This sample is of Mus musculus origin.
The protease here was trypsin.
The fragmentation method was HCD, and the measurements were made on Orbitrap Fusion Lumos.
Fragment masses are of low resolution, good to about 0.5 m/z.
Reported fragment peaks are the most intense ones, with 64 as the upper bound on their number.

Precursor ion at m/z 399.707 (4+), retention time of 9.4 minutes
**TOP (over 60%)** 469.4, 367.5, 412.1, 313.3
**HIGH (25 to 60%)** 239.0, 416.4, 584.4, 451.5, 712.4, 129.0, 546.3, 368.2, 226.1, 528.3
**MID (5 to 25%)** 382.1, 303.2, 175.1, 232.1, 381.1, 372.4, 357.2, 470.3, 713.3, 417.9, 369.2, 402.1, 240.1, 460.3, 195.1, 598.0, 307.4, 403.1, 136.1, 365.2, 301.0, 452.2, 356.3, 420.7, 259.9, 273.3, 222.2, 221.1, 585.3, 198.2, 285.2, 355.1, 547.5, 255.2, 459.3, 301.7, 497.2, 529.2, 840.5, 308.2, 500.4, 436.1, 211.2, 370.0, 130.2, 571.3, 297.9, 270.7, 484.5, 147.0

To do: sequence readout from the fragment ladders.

Precursor m/z 399.707 at 4+ works out to 1594.799 Da neutral mass.

y ions: C-terminus first, starting mass water plus a proton (19.018):
y1 175.1: +156.1 = R
y2 232.1: +57.0 = G
y3 369.2: +137.1 = H
y4 497.2: +128.0 = K/Q
y5 584.4: +87.2 = S
y6 712.4: +128.0 = K/Q
y7 840.5: +128.1 = K/Q
Intact peptide (MH+) less the final y ion: 755.3 = residues left unassigned

b ladder, read from the N-terminal end, beginning with a proton (1.007):
b2 239.0: +238.0 = a gap that could be H + T
b3 402.1: +163.1 = Y
b4 459.3: +57.2 = G
b5 546.3: +87.0 = S

The complement of y 840.5 lies 210.0 from b 546.3: a gap that could be L/I + P

From these steps alone: {238.0}YGS{210.0}(K/Q)(K/Q)S(K/Q)HGR.

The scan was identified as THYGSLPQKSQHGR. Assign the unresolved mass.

TH weighs 238.107, for the gap of 238.0.
LP weighs 210.137, for the gap of 210.0.
The peptide's calculated mass is 1594.796 Da.

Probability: 99%
Assigned peaks:
136.1 imm(Y)
175.1 y1
211.2 a2
221.1 b2-H2O
232.1 y2
239.0 b2
313.3 y8+++
367.5 b10+++
369.2 y3
402.1 b3
420.7 y7++
459.3 b4
469.4 y8++
497.2 y4
546.3 b5
547.5 b5 isotope
584.4 y5
585.3 y5 isotope
598.0 y11++
712.4 y6
713.3 y6 isotope
840.5 y7